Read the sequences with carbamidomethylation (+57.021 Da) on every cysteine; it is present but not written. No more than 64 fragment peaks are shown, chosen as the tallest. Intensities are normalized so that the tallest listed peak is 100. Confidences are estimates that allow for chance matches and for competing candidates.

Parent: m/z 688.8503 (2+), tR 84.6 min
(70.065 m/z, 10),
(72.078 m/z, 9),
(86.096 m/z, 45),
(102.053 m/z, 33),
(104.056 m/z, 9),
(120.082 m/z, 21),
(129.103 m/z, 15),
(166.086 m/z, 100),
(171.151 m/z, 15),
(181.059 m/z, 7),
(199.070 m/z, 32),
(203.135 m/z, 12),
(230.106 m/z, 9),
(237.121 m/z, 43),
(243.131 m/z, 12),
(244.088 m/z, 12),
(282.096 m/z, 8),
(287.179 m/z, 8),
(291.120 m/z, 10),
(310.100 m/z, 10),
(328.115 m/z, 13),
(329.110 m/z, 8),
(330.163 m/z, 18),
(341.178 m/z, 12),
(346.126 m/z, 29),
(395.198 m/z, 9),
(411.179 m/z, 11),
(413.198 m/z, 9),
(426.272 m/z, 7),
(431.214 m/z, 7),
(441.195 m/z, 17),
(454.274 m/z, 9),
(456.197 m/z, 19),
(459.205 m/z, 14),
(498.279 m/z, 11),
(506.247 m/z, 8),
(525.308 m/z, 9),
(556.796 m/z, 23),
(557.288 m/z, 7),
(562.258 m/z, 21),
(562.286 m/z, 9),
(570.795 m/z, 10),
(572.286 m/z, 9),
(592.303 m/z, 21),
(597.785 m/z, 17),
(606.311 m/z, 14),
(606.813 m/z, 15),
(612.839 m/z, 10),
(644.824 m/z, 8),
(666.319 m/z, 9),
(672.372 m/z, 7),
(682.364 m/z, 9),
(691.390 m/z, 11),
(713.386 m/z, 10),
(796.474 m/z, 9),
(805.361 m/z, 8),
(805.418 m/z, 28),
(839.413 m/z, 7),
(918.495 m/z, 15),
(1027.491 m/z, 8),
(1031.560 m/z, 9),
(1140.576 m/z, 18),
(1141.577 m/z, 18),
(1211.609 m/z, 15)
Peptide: ESELLDPDKLAF [confident, 99%]
Modified residues: none
Monoisotopic mass: 1375.6871 Da
Intensity explained: 60%
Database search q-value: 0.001
Observed mass: 1375.686 Da
Specificity: one end was not made by the enzyme
Residues whose order the peaks leave open: E1-E3, D6-K9
Fragment annotation: y1 at 166.086; immonium L/I at 86.096; y2 at 237.121; a1 at 102.053; b2-H2O at 199.070; b3 at 346.126; y7 at 805.418; immonium F at 120.082; SEL internal at 330.163; b10 isotope at 1141.577; b10 at 1140.576; b4-H2O at 441.195; b11++ isotope at 606.813; b11 at 1211.609; y8 at 918.495; b4 at 459.205; b11++ at 606.311; b3-H2O at 328.115; PDK internal at 341.178; EL internal at 243.131; b10++ at 570.795; immonium P at 70.065; b5 at 572.286; b10-NH3++ at 562.286; y9 at 1031.560; b9 at 1027.491; a4 at 431.214; y6-H2O at 672.372

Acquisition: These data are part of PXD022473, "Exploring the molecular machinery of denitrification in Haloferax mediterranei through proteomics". Material from Haloferax mediterranei ATCC 33500 was analysed. Enzyme: trypsin. Precursors were fragmented using CID.